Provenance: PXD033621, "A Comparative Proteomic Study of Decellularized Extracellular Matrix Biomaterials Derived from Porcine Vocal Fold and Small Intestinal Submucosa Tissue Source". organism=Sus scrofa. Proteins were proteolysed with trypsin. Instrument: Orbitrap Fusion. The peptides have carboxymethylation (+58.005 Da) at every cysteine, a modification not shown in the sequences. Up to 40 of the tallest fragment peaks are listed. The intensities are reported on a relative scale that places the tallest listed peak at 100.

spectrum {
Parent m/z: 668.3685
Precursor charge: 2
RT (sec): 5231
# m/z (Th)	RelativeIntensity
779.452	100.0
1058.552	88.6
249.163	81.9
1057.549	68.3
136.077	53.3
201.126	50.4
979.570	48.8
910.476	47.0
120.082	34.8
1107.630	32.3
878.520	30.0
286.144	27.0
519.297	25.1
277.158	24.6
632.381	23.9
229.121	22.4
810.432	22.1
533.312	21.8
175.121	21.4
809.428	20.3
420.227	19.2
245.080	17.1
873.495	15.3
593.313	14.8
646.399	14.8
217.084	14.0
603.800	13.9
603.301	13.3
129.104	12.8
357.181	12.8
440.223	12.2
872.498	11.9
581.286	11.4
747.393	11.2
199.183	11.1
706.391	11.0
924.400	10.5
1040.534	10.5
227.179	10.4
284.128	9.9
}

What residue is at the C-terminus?
Arginine (R)

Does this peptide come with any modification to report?
No, none to report.

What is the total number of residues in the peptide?
The peptide is 13 residues long.

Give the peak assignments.
y1 +R	175.121
y4 +STG	420.227
y5 +V	519.297
y6 +I	632.381
y7 +F	779.452
y8 +V	878.520
y9 +T	979.570
y11 +GA	1107.630
b2 +DL	229.121
b3 +G	286.144
b4 +A	357.181
b5-H2O	440.223
a2	201.126
F immonium	120.082

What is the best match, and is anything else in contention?
DLGATVFIVSTGR (confidence 0.99)

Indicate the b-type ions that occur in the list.
b2, b3 and b4.

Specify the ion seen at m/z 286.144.
The ion b3 accounts for m/z 286.144: the first 3 residues (DLG), charge 1+.

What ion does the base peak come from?
Identity of m/z 779.452: y7 - the last 7 residues (FIVSTGR), charge 1+.